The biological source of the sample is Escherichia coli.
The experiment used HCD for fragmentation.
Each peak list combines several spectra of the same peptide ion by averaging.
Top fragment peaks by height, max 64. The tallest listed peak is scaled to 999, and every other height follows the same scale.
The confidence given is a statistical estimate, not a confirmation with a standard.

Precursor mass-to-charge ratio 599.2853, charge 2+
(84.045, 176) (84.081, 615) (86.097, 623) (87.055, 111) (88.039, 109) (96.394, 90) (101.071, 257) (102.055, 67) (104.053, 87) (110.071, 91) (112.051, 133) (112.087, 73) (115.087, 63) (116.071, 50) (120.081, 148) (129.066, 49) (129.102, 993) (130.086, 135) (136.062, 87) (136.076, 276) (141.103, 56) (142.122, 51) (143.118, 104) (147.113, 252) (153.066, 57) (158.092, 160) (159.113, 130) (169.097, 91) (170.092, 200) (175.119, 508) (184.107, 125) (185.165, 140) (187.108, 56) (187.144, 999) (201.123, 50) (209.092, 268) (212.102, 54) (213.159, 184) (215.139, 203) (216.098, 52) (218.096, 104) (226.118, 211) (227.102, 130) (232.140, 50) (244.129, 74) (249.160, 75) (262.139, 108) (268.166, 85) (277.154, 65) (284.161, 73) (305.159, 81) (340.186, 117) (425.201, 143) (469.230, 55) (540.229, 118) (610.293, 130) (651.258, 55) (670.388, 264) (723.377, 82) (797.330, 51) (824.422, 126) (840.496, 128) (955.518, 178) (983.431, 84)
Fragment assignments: 147.113 -> y1, 262.139 -> y2, 425.201 -> y3, 540.229 -> y4, 797.330 -> y6, 983.431 -> y8, 215.139 -> b2, 129.102 -> y1-H2O, 130.086 -> y1-NH3, 244.129 -> y2-H2O, 651.258 -> y5-NH3, 284.161 -> b3-H2O, 187.144 -> a2, 84.045 -> immonium E-H2O, 84.081 -> immonium K-NH3, 86.097 -> immonium L/I, 88.039 -> immonium D, 101.071 -> immonium Q, 102.055 -> immonium E, 136.076 -> immonium Y
Match: TLSVEQN(+0.98)YDK [99%]
PTMs: deamidation on N7
Calculated mass: 1196.5561 Da
Residues whose order the peaks leave open: T1-L2, S3-V4, E5-Q6